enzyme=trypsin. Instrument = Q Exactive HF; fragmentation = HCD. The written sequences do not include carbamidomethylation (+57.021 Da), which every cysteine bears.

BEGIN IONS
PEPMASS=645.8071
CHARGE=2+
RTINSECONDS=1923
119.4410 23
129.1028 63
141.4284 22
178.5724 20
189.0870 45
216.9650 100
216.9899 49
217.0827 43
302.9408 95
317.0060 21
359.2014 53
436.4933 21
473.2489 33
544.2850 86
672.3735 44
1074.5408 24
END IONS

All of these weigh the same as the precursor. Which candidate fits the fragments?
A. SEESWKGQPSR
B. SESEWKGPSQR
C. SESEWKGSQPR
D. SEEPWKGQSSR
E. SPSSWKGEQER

A, peptide SEESWKGQPSR. Totals of matched b and y ions: 6 for A, 4 for B, 4 for C, 3 for D and 0 for E.

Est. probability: 0.99
Interpreted peaks:
- 189.09: a2
- 217.08: b2
- 359.20: y3
- 473.25: y8²⁺
- 544.29: y5
- 672.37: y6
- 1074.54: y9